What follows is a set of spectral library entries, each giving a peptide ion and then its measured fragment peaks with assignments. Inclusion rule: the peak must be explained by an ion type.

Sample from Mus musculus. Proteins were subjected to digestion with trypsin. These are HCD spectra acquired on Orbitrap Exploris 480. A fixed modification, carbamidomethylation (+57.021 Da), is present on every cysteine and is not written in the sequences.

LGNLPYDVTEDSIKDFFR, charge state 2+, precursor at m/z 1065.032
-----
(120.081,75.0%) imm(F)
(136.075,63.8%) imm(Y)
(171.112,22.6%) b2
(175.119,72.3%) y1
(285.156,100.0%) b3
(376.149,34.2%) int(PYD)
(584.274,17.4%) y4
(866.418,42.6%) y14^2+
(912.498,28.1%) y7
(1009.527,18.6%) y8-H2O
(1027.506,18.3%) y8
(1156.552,20.4%) y9
(1257.607,54.4%) y10
(1471.707,21.1%) y12
(1731.817,59.7%) y14
-----
How sure: firm, 99%

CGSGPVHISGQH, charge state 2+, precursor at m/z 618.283
-----
(110.071,67.7%) imm(H)
(133.043,19.5%) a1
(156.077,100.0%) y1
(190.064,7.5%) a2
(218.059,18.6%) b2
(223.155,3.8%) int(HI-CO)
(251.150,5.9%) int(HI)
(267.108,6.5%) y2-NH3
(287.080,4.9%) b3-H2O
(305.091,16.7%) b3
(334.188,3.9%) int(PVH)
(339.669,7.6%) y6^2+
(341.155,8.1%) y3
(344.102,7.3%) b4-H2O
(362.112,5.6%) b4
(411.162,5.5%) y4-NH3
(428.188,32.6%) y4
(437.730,3.9%) y8^2+
(466.241,7.8%) y9^2+
(509.756,6.5%) y10^2+
(523.263,11.2%) y5-H2O
(530.238,4.2%) a6
(538.266,5.1%) y11^2+
(540.223,3.6%) b6-H2O
(541.274,20.5%) y5
(558.234,3.9%) b6
(591.326,7.0%) int(PVHISG)
(609.274,4.4%) precursor-H2O^2+
(609.771,9.4%) precursor-NH3^2+
(661.303,4.2%) y6-NH3
(667.298,9.2%) a7
(695.292,20.7%) b7
(777.399,7.6%) y7
(780.379,7.5%) a8
(808.375,9.3%) b8
(874.453,11.8%) y8
(895.405,4.2%) b9
(931.472,9.8%) y9
(952.431,7.3%) b10
(1018.504,8.1%) y10
(1063.463,5.8%) b11-NH3
(1075.528,4.6%) y11
(1080.487,15.1%) b11
-----
How sure: firm, 99%